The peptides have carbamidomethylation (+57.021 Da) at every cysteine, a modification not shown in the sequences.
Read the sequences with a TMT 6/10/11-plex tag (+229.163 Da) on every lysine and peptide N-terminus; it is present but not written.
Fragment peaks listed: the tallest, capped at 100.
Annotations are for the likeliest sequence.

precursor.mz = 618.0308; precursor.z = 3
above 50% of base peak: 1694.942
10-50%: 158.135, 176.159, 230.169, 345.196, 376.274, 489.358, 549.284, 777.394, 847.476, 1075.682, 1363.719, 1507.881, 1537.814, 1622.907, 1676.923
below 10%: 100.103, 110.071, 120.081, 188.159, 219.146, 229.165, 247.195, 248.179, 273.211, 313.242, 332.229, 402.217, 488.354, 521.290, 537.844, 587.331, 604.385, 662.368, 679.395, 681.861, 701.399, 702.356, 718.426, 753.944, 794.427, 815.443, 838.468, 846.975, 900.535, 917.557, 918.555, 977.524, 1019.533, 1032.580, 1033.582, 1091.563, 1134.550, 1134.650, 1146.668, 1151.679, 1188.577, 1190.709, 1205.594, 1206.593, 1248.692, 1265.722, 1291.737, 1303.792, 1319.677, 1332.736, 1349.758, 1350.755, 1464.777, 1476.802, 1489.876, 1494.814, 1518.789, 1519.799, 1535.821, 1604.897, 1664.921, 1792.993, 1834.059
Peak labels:
230.169 → whole tag
1075.682 → y5
1363.719 → b8
489.358 → y2
777.394 → b5
345.196 → b1
1507.881 → y9
376.274 → y1
549.284 → b3
1190.709 → y6
718.426 → y4
662.368 → b4
521.290 → a3
402.217 → b2
1476.802 → b9
1303.792 → y7
604.385 → y3
587.331 → internal DKN
1134.650 → b6
1248.692 → b7
120.081 → Imm-F
1489.876 → y9-H2O
701.399 → y4-NH3
702.356 → internal DKND
Suggested sequence: DGFIDKNDLK (prob. 0.99)
PTMs: only the fixed ones; Molecular formula: C75[13C]12H141N16[15N]3O24; Intensity explained: 47%; Bonds covered: 9 of 9; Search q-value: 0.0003; From protein: EF-hand domain-containing protein (NEMVEDRAFT_v1g184228, A7S0P5); Location: 22-31; Neutral mass: 1851.071 Da; Residues whose order the peaks leave open: none

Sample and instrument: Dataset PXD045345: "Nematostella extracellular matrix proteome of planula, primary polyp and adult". Biological source: Nematostella vectensis. Digested with trypsin. Data acquired on Q Exactive.